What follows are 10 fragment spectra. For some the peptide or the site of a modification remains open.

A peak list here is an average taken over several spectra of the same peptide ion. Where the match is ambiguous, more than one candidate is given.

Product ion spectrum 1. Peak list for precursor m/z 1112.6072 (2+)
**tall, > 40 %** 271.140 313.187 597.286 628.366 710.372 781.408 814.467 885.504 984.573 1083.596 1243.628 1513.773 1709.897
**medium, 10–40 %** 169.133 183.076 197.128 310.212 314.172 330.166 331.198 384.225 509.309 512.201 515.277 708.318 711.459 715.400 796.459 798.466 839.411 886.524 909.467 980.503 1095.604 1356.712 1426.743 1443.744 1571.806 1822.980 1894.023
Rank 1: GKTDLISVAVEPTDSPVIAQAL
Certainty: very high
Close rivals: none
Annotated peaks:
331.198: y_3 +QAL
798.466: y_8
515.277: b_5
628.366: b_6 +I
715.400: b_7 +S
814.467: b_8 +V
885.504: b_9 +A
984.573: b_10 +V
1426.743: b_14
1513.773: b_15 +S
1709.897: b_17 +PV
1822.980: b_18 +I
1894.023: b_19 +A
313.187: y_3-H2O
314.172: y_3-NH3
384.225: y_4-H2O
796.459: b_8-H2O
1095.604: b_11-H2O
169.133: int PV-CO
197.128: int PV
271.140: int AQA
310.212: int PVI
330.166: int TDL
509.309: int PVIAQ
597.286: int PTDSPV

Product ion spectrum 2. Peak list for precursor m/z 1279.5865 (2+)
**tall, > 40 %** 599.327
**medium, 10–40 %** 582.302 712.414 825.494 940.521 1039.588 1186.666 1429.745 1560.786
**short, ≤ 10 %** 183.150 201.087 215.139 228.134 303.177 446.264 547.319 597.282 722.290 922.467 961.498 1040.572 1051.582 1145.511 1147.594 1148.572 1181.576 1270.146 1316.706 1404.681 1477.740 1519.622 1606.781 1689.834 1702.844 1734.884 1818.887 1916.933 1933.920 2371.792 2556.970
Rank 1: GWSFFN(+0.98)EEMNEFVDLLPAQQR
Certainty: very high
Close rivals: none
Annotated peaks:
303.177: y_2 +QR
599.327: y_5 +PAQ
712.414: y_6 +L
825.494: y_7 +L
940.521: y_8 +D
1039.588: y_9 +V
1186.666: y_10 +F
1429.745: y_12 +NE
1560.786: y_13 +M
1689.834: y_14 +E
1818.887: y_15 +E
1933.920: y_16 +N(+0.98)
582.302: y_5-NH3
722.290: b_6-H2O

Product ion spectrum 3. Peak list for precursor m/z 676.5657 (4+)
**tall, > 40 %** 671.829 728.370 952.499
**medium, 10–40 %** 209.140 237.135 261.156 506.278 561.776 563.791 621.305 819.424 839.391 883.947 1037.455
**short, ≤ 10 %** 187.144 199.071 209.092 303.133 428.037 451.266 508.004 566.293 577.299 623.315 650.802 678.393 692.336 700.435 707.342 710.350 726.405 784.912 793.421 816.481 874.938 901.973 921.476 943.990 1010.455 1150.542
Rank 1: HVTLN(+0.98)GSEES(+79.97)IITDDERPFVAHR
Certainty: very high
Close rivals: none
Annotated peaks:
726.405: y_6
506.278: y_8^2 +ER
563.791: y_9^2 +D
621.305: y_10^2 +D
671.829: y_11^2 +T
728.370: y_12^2 +I
784.912: y_13^2 +I
237.135: b_2 +HV
451.266: b_4 +TL
566.293: b_5 +N(+0.98)
623.315: b_6 +G
710.350: b_7 +S
839.391: b_8 +E
819.424: y_14-H3PO4^2
883.947: y_15-H3PO4^2
692.336: b_7-H2O
1037.455: b_10-H3PO4
1150.542: b_11-H3PO4
209.140: a_2

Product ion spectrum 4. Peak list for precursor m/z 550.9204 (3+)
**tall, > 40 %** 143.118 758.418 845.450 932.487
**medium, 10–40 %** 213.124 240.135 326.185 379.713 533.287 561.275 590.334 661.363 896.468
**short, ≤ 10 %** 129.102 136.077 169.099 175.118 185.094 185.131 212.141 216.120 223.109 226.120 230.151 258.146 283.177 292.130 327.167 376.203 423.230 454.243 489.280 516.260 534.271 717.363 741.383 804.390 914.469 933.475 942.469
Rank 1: GNPSGEGFTSGVTNNGR
Certainty: high
Close rivals: none
Annotated peaks:
175.118: y_1 +R
561.275: y_5
717.363: y_7 +GV
804.390: y_8 +S

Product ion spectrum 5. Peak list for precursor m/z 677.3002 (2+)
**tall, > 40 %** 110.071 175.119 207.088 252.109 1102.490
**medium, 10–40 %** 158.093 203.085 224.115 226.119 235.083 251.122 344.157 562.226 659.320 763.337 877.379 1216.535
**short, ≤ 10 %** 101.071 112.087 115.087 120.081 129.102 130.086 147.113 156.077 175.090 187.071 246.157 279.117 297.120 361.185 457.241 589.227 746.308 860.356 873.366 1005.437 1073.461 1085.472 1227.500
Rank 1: HNPQNP(+31.99)SWADR
Certainty: very high
Close rivals: none
Annotated peaks:
175.119: y_1 +R
361.185: y_3 +AD
763.337: y_6 +P(+31.99)SW
877.379: y_7 +N
1005.437: y_8 +Q
1102.490: y_9 +P
1216.535: y_10 +N
252.109: b_2 +HN
158.093: y_1-NH3
344.157: y_3-NH3
746.308: y_6-NH3
860.356: y_7-NH3
1085.472: y_9-NH3
235.083: b_2-NH3
224.115: a_2
187.071: int AD
226.119: int PQ
589.227: int P(+31.99)SWAD
101.071: imm Q
110.071: imm H
112.087: imm R-NH3

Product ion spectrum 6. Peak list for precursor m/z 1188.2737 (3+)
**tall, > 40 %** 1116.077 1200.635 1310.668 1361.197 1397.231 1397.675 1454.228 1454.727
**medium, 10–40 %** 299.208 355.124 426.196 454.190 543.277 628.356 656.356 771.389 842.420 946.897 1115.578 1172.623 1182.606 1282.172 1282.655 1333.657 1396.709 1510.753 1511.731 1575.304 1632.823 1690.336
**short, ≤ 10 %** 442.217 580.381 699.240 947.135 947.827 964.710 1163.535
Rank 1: GKLDEIDATGYGIPVFIATEN(+0.98)QERVPAEYLPR
Certainty: high
Close rivals: none
Annotated peaks:
1115.578: y_19^2
1200.635: y_21^2 +GI
1282.172: y_22^2 +Y
1310.668: y_23^2 +G
1361.197: y_24^2 +T
1396.709: y_25^2 +A
1454.228: y_26^2 +D
1510.753: y_27^2 +I
1575.304: y_28^2 +E
1632.823: y_29^2 +D
299.208: b_3 +GKL
543.277: b_5 +DE
656.356: b_6 +I
771.389: b_7 +D
842.420: b_8 +A
1163.535: b_11 +TGY
1333.657: b_13 +GI
1454.727: y_12-H2O
1182.606: prec-NH3^3
1116.077: y_19^2 M+1
1282.655: y_22^2 M+1
1397.231: y_25^2 M+1

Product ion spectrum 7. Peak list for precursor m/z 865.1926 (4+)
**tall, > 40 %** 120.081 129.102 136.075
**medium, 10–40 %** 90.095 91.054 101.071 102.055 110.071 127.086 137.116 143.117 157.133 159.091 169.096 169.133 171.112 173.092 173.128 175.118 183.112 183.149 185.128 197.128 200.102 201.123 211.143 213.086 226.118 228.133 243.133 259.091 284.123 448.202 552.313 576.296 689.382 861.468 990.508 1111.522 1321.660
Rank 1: GSVEN(+0.98)GAYKAQGVQLTAKLGYPITDDLDIYTR
Certainty: low
Close rivals: none
Annotated peaks:
175.118: y_1 +R
552.313: y_4 +IYT
1111.522: y_9
1321.660: y_11 +PI
226.118: b_3-H2O
101.071: imm Q
102.055: imm E
136.075: imm Y

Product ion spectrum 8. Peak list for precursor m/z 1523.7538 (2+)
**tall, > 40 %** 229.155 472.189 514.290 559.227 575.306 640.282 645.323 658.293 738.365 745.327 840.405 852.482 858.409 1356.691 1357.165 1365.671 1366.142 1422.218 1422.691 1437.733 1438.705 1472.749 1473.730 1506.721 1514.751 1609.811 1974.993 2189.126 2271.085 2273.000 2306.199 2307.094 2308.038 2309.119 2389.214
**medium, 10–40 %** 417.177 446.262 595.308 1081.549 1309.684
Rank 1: GNYHSVSITIN(+0.98)ATHIEQVETLYEELGK
Certainty: very high
Close rivals: none
Annotated peaks:
446.262: y_4
575.306: y_5 +E
738.365: y_6 +Y
1081.549: y_9 +ETL
1437.733: y_12 +EQV
1974.993: y_17
2189.126: y_19 +TI
2389.214: y_21 +SI
1356.691: y_24^2 +HSV
472.189: b_4
559.227: b_5 +S
658.293: b_6 +V
745.327: b_7 +S
858.409: b_8 +I
1609.811: b_15
2309.119: b_21
1365.671: b_24^2 +YEE
1422.218: b_25^2 +L
640.282: b_6-H2O
840.405: b_8-H2O
1357.165: b_24-NH3^2
1514.751: prec-H2O^2

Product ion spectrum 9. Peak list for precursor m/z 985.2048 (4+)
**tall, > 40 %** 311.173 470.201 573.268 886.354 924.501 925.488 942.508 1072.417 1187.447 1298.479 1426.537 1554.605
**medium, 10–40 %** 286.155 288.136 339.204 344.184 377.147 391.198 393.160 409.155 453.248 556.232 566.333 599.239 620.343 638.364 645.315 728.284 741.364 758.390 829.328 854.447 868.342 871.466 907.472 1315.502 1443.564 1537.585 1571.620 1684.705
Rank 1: GTFPQLNLAPVNFDALFMNYLQQQDGEGTEEHQDA
Certainty: high
Close rivals: none
Annotated peaks:
470.201: y_4
599.239: y_5 +E
728.284: y_6 +E
829.328: y_7 +T
886.354: y_8 +G
1072.417: y_10 +GE
1187.447: y_11 +D
1315.502: y_12 +Q
1443.564: y_13 +Q
1571.620: y_14 +Q
1684.705: y_15 +L
758.390: b_7
871.466: b_8 +L
942.508: b_9 +A
868.342: y_8-H2O
1298.479: y_12-NH3
1426.537: y_13-NH3
1554.605: y_14-NH3
288.136: b_3-H2O
741.364: b_7-NH3
854.447: b_8-NH3
924.501: b_9-H2O
311.173: int PVN
339.204: int PQL
377.147: int NFD
391.198: int NYL
393.160: int FMN
409.155: int MNY
453.248: int PQLN
566.333: int PQLNL
573.268: int PVNFD

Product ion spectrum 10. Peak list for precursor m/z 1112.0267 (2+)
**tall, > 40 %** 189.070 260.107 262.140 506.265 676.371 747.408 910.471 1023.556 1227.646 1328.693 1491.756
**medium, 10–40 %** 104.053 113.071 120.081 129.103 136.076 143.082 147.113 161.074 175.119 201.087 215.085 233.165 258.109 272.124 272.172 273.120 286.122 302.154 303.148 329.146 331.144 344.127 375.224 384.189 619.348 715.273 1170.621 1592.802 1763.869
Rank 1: GMAAEGNTYTGFLYAGLMIDK
Certainty: very high
Close rivals: none
Annotated peaks:
147.113: y_1 +K
262.140: y_2 +D
375.224: y_3 +I
506.265: y_4 +M
619.348: y_5 +L
676.371: y_6 +G
747.408: y_7 +A
910.471: y_8 +Y
1023.556: y_9 +L
1170.621: y_10 +F
1227.646: y_11 +G
1328.693: y_12 +T
1491.756: y_13 +Y
1592.802: y_14 +T
1763.869: y_16 +GN
189.070: b_2 +GM
260.107: b_3 +A
331.144: b_4 +A
129.103: y_1-H2O
715.273: b_8-NH3
161.074: a_2
303.148: a_4
143.082: int AA
201.087: int AE
258.109: int AEG
272.124: int AAE
273.120: int GNT
302.154: int GLM
329.146: int AAEG
104.053: imm M
120.081: imm F
136.076: imm Y

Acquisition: The sample comes from Escherichia coli. MS2 fragmentation method: HCD.